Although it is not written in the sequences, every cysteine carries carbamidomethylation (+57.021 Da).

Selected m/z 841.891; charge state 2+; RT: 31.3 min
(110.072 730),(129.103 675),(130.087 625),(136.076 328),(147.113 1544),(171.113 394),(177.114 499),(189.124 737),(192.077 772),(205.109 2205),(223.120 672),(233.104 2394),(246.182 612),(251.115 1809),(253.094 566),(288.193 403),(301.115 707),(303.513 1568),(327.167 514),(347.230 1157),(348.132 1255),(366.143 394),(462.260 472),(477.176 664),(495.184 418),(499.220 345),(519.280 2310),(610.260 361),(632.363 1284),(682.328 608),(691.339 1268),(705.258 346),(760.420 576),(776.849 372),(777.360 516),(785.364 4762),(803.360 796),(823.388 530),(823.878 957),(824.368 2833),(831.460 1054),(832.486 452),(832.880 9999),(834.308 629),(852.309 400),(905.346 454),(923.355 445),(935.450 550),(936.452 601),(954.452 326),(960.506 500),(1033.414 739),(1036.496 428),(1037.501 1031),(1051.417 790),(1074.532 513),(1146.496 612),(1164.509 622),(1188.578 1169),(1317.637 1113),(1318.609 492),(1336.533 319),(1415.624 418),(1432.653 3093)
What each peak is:
m/z 110.072: Imm-H
m/z 129.103: y1-18
m/z 130.087: y1-17
m/z 147.113: y1
m/z 171.113: int IG
m/z 223.120: a2
m/z 233.104: b2-18
m/z 246.182: y2
m/z 251.115: b2
m/z 253.094: int HD
m/z 347.230: y3
m/z 348.132: b3-18
m/z 366.143: b3
m/z 462.260: y4
m/z 477.176: b4-18
m/z 495.184: b4
m/z 519.280: y5
m/z 632.363: y6
m/z 705.258: b6-18
m/z 760.420: y7
m/z 776.849: y14-17^2
m/z 785.364: y14^2
m/z 831.460: y8
m/z 832.880: precursor-18^2
m/z 834.308: b7-18
m/z 852.309: b7
m/z 905.346: b8-18
m/z 923.355: b8
m/z 960.506: y9
m/z 1033.414: b9-18
m/z 1051.417: b9
m/z 1074.532: y10
m/z 1146.496: b10-18
m/z 1164.509: b10
m/z 1188.578: y11
m/z 1317.637: y12
m/z 1336.533: b12
m/z 1415.624: y13-17
m/z 1432.653: y13
Best candidate: [Acetyl]-AHDENNEAQIGDTVK (0.75)

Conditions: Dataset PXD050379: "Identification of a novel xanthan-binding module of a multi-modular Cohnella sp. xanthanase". Sample origin: Cohnella sp. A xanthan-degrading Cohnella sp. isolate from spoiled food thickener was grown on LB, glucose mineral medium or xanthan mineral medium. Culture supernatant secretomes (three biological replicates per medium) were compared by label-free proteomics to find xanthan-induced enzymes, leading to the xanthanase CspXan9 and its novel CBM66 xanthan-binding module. Experimental condition: strain: 56 VKM B-36720; genome: JAZDQE000000000; material: culture supernatant (secretome); extract: in-gel tryptic digest. For digestion, trypsin was used. Recorded with HCD fragmentation (instrument: Q Exactive HF).